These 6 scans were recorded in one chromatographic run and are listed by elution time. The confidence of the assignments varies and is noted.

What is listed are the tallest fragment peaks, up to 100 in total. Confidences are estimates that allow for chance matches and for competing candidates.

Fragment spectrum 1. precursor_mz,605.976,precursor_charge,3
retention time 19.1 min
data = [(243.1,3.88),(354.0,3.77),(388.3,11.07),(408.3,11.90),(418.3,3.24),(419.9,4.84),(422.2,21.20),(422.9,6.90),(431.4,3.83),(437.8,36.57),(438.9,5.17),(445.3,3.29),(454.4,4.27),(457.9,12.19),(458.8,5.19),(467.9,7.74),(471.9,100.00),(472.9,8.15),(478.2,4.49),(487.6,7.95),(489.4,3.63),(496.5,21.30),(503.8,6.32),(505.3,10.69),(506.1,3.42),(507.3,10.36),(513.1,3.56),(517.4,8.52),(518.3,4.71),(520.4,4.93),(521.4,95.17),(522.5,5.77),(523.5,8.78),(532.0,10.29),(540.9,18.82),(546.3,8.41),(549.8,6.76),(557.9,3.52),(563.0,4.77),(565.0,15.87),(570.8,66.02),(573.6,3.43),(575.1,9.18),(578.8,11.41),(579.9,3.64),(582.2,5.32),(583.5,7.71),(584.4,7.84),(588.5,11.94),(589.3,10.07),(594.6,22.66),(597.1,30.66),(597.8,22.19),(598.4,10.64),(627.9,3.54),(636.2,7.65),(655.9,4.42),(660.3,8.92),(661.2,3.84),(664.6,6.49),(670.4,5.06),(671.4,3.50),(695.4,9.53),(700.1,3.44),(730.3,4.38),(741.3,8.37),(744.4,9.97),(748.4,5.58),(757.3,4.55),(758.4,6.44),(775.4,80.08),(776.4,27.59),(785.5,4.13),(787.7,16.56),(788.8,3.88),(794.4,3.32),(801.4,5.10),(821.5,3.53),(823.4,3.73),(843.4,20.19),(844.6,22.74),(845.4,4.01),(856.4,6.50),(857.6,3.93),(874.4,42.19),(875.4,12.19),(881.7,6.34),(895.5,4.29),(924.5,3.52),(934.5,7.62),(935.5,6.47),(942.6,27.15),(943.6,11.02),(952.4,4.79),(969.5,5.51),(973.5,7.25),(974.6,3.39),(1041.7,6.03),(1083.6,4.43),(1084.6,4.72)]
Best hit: ITHHPSGIVVN(+0.98)NQNER (85%); ITHHPSGIVVNN(+0.98)QNER (15%)
The fragments leave the site open.
Molecular formula: C76H122N26O26
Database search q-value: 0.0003
Annotation, taking the likeliest candidate:
y3 +NER	418.3
y4 +Q	546.3
y5 +N	660.3
y6 +N(+0.98)	775.4
y6++	388.3
y7 +V	874.4
y7++	437.8
y8 +V	973.5
b4	489.4
b7 +PSG	730.3
b8++ +I	422.2
b9 +V	942.6
b9++	471.9
b10 +V	1041.7
b10++	521.4
b11++ +N(+0.98)	578.8
b14+++ +NQN	505.3
y7-H2O	856.4
y5 isotope	661.2
y6 isotope	776.4
y7-H2O isotope	857.6
y7 isotope	875.4
b9 isotope	943.6
y8 isotope	974.6

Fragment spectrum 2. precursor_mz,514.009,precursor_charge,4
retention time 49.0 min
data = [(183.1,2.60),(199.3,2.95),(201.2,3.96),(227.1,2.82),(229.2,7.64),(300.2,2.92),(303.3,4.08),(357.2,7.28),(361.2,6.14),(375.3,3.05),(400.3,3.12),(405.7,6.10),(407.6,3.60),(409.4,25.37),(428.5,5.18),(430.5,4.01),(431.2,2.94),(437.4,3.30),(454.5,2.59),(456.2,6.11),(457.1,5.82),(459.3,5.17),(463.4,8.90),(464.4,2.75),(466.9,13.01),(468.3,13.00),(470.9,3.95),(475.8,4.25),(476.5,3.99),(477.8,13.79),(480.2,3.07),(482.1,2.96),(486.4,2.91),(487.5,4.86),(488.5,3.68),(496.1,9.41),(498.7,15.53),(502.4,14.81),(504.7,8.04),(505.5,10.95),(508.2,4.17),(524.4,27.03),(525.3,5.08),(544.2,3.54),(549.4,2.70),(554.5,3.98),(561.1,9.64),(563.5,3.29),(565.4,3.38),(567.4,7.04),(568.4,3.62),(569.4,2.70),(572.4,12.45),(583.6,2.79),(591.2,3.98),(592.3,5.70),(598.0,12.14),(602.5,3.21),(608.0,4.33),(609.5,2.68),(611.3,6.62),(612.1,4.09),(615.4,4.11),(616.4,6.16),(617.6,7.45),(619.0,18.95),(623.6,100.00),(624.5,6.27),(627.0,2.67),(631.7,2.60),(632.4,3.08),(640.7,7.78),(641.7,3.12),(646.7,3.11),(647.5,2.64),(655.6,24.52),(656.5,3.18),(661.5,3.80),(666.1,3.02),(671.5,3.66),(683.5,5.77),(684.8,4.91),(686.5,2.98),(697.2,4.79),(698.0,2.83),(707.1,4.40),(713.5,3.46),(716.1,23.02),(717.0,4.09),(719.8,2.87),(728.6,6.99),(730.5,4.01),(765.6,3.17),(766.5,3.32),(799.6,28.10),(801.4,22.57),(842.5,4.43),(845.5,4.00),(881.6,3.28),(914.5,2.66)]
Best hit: (+57.02)-KPGLYKDFDDGHVYVSR (45%); K(+57.02)PGLYKDFDDGHVYVSR (10%); something unlisted (45%)
The fragments leave the site open.
Annotation, taking the likeliest candidate:
y3 +VSR	361.2
y7++	409.4
y8++ +D	466.9
y10++ +FD	598.0
y11++ +D	655.6
b5	616.4
b9++	561.1
b10++ +D	619.0
b12++ +GH	716.1
b12+++	477.8
y4 or y9++	524.4
y16+++ or y5	623.6

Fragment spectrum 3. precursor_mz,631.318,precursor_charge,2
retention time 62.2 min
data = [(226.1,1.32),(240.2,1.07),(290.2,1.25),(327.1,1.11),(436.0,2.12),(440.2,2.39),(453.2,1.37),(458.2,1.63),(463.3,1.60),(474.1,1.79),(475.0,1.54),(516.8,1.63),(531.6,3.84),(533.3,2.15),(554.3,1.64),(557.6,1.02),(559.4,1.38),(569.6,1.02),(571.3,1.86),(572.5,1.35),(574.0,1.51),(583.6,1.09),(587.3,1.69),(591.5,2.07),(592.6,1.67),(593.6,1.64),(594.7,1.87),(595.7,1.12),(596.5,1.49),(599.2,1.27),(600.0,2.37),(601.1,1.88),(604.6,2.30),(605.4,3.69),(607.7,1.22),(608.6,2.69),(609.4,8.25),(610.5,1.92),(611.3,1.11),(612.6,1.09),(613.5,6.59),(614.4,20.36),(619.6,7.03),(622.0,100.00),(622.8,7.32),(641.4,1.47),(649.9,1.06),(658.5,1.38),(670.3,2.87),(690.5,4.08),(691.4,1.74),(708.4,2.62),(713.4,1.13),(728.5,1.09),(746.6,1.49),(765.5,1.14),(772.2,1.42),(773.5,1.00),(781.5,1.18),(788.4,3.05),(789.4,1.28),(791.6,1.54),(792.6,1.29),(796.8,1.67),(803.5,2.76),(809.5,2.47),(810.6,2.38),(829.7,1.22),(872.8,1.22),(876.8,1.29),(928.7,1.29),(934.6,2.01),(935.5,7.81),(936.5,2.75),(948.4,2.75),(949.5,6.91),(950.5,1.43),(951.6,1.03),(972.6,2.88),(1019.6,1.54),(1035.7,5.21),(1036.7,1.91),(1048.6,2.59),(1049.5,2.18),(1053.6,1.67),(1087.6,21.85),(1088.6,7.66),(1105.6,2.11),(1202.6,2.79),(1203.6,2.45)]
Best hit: (+57.02)-RIFFSTYDR (65%); something unlisted (35%)
Annotation:
y6	788.4
y7 +F	935.5
y8 +I	1048.6
b5	708.4
b6 +T	809.5
b7 +Y	972.6
b8 +D	1087.6
b5-H2O	690.5
precursor-H2O++	622.0
y6 isotope	789.4
y7 isotope	936.5
y8 isotope	1049.5
b8 isotope	1088.6

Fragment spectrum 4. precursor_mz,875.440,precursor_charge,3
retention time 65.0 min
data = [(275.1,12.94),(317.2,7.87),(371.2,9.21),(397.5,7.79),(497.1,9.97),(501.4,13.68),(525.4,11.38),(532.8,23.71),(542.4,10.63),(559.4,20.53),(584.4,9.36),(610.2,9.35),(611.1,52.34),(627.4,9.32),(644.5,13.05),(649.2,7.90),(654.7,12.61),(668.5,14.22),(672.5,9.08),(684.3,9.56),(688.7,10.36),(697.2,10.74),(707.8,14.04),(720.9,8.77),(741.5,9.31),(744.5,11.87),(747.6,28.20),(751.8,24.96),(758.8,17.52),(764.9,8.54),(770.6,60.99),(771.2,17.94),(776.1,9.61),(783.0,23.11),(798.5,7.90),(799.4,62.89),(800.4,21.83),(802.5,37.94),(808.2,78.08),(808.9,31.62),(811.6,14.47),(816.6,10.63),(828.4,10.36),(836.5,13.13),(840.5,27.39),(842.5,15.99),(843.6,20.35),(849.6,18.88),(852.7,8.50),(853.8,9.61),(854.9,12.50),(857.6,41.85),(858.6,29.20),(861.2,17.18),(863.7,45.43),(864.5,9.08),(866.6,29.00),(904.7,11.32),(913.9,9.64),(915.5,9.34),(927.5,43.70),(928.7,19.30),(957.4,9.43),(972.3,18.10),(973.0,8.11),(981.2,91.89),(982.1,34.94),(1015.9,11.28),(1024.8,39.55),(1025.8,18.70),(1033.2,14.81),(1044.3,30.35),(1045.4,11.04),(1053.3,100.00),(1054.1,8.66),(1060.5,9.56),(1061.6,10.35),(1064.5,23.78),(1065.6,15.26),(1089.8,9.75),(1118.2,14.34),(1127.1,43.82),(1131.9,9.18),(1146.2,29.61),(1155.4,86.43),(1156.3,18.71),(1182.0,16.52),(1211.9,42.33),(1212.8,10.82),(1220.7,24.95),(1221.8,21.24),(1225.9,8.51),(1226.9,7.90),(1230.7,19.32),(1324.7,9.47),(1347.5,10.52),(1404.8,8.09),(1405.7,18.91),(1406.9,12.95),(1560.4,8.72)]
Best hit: no peptide assigned

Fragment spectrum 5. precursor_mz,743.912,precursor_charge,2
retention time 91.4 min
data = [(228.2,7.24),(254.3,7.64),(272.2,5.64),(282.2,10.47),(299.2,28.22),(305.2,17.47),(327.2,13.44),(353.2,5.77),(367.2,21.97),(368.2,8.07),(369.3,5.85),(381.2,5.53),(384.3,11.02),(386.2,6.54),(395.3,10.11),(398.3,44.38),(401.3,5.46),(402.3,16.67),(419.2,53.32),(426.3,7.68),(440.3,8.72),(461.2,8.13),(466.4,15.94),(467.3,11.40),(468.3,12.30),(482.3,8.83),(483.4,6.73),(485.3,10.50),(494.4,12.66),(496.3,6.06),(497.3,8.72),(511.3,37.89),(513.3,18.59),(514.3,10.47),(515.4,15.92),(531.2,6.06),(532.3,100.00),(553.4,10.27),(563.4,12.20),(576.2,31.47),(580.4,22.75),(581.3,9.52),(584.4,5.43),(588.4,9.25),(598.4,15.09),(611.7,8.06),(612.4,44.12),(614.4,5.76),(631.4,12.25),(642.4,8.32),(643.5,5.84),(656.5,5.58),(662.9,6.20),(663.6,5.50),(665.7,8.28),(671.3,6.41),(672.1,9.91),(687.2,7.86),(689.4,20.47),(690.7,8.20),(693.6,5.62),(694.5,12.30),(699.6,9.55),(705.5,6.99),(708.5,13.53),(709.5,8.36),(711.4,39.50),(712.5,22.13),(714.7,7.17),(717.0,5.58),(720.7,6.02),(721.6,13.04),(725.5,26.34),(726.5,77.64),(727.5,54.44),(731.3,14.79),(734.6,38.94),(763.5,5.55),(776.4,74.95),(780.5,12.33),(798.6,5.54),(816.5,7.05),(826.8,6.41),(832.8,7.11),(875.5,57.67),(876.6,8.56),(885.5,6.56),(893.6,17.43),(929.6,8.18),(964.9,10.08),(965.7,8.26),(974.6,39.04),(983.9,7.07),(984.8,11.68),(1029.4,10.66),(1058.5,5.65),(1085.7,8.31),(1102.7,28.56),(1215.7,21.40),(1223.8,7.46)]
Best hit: (+57.02)-LTLQVVSIDEQGK (35%); something unlisted (65%)
Annotation:
y4	461.2
y5 +D	576.2
y6 +I	689.4
y7 +S	776.4
y8 +V	875.5
y9 +V	974.6
y10 +Q	1102.7
y11 +L	1215.7
b2 +(+57.02)-LT	272.2
b4 +LQ	513.3
b5 +V	612.4
b6 +V	711.4
b7 +S	798.6
y6-H2O	671.3
b2-H2O	254.3
b3-H2O	367.2
b4-NH3	496.3
b6-H2O	693.6
b6-NH3	694.5
b7-H2O	780.5
b8-H2O	893.6
a4	485.3
a5	584.4
precursor-H2O++	734.6
b6 isotope	712.5
y8 isotope	876.6

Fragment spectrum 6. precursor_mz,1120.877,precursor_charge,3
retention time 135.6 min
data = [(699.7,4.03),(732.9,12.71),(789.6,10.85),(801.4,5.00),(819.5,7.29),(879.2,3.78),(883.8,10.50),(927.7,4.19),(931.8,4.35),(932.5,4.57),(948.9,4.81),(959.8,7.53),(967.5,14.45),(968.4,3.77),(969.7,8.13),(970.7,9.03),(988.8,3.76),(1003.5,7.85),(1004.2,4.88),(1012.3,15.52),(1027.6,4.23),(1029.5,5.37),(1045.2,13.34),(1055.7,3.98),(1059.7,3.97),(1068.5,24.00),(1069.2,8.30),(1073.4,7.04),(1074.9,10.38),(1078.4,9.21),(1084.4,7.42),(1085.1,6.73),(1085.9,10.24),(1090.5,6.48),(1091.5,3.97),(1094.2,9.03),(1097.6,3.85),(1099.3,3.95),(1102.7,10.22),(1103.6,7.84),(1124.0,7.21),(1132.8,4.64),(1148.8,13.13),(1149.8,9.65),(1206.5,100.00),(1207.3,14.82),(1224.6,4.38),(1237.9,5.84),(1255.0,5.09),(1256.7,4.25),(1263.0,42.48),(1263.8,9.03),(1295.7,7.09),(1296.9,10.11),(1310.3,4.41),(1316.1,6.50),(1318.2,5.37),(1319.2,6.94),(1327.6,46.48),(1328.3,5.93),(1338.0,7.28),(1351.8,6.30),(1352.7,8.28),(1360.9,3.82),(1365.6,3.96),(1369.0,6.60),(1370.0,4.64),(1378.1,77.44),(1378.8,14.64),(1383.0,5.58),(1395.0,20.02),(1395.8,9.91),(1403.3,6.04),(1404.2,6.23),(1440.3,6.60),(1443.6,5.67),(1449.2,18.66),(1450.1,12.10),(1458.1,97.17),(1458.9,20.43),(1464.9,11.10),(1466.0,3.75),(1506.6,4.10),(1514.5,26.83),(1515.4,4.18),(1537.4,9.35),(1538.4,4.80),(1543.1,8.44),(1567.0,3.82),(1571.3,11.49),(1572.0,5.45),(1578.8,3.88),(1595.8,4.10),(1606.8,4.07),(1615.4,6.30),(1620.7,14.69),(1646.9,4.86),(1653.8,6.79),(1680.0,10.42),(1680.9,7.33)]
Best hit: MSNLC(+57.02)TEIFQLQETSIINDYGIEDEIKR at M+1 (45%); MSNLC(+57.02)TEIFQLQ(+0.98)ETSIINDYGIEDEIKR (20%); MSNLC(+57.02)TEIFQ(+0.98)LQETSIINDYGIEDEIKR (10%); MSNLC(+57.02)TEIFQLQETSIIN(+0.98)DYGIEDEIKR (10%); something unlisted (15%)
Annotation, taking the likeliest candidate:
y11	1351.8
y12 +I	1464.9
y12++	732.9
y15++ +TSI	883.8
y17++ +QE	1012.3
y19++ +QL	1132.8
y21++ +IF	1263.0
y22++ +E	1327.6
y23++ +T	1378.1
y24++ +C(+57.02)	1458.1
y25++ +L	1514.5
y26++ +N	1571.3
b10	1224.6
b9-H2O	1078.4
y6 or y13++	789.6
y18++ or a9	1068.5
y20++ or b10-H2O	1206.5
y12 isotope	1466.0

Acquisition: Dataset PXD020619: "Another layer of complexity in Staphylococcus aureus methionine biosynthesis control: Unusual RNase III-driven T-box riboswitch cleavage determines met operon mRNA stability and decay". Taxonomy: Staphylococcus aureus subsp. aureus str. Newman. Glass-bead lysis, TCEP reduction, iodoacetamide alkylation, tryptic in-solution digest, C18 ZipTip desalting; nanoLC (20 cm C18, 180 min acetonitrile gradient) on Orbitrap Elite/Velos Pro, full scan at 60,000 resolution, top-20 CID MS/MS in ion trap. Conditions of this sample: strain: Newman; material: cells; medium: chemically defined medium without methionine; treatment: methionine addition after methionine deprivation; dose: 10 mM methionine; time: 240 min after methionine addition; method: Orbitrap Elite, label-free. Digested with trypsin. MS/MS fragmentation: CID. Fragment tolerance: 0.5 m/z.